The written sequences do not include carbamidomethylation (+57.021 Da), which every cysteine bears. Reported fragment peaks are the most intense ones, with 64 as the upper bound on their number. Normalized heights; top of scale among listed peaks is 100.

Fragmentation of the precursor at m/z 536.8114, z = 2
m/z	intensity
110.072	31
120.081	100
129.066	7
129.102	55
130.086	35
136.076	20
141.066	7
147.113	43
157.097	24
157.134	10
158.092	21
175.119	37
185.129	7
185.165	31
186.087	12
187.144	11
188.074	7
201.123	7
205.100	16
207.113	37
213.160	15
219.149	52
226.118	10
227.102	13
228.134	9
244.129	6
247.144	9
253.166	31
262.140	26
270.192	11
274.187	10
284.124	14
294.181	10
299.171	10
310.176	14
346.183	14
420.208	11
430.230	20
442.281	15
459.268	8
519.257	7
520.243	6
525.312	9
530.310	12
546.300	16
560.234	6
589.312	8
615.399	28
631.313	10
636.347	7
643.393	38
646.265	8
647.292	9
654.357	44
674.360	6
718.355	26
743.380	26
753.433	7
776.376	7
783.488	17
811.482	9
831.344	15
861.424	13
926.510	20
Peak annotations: 129.10 y1-H2O; 130.09 y1-NH3; 136.08 imm Y; 147.11 y1; 244.13 y2-H2O; 253.17 b2-NH3; 262.14 y2; 270.19 b2; 284.12 int. PAD; 430.23 y4; 530.31 b4; 615.40 a5; 643.39 b5; 783.49 a7; 811.48 b7; 926.51 b8
Likeliest peptide: LRPYLPADK
Estimated probability: 0.98
Modifications: none | Molecular formula: C50H81N13O13 | Calculated monoisotopic mass: 1071.6077 Da | Observed mass: 1071.608 Da | Stretches of unproven order: L1-R2, P3-Y4, P6-A7

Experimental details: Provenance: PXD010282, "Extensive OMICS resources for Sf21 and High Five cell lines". Organisms in this study: Spodoptera frugiperda and Trichoplusia ni. Sample details: strain: Sf21; material: cells; extract: tryptic peptides, high pH reversed-phase prefractionated; method: MaxQuant Andromeda peak list, HCD FTMS. Protein digestion was performed with trypsin. Charge deconvolution was applied to those fragments whose charge was readable.